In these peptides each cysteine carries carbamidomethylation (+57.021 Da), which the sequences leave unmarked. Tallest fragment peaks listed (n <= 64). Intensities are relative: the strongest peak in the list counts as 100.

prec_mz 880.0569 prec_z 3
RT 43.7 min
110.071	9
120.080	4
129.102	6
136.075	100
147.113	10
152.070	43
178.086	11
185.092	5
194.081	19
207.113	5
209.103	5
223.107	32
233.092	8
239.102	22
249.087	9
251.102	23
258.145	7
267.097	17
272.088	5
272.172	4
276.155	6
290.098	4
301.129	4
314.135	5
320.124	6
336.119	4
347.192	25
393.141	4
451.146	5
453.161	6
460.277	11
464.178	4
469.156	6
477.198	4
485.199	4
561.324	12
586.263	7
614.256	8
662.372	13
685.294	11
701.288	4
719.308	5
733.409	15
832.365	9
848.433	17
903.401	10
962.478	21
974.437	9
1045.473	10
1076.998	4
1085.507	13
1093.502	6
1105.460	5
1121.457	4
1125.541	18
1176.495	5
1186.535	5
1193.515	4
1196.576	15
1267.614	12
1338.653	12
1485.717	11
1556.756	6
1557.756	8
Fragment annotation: none made
Top hit: unidentified
Neutral mass: 2637.149 Da

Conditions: Species: Prevotella intermedia ATCC 25611 = DSM 20706. Prevotella intermedia was fractionated into membrane, soluble, detergent-extracted inner membrane and outer membrane vesicle samples to characterise its O-glycoproteome. Some membrane and vesicle samples were partially deglycosylated with trifluoromethanesulfonic acid. Proteins were separated by SDS-PAGE into 12 gel segments, digested and analysed by LC-MS/MS. Cells lysed and fractionated; SDS-PAGE into 12 gel segments, in-gel trypsin digestion; Dionex UHPLC with Orbitrap Fusion Lumos, FAIMS, HCD/CID/ETD/EThcD. The sample: strain: ATCC 25611. The proteins had been digested by trypsin. The spectra were recorded on Orbitrap Fusion Lumos.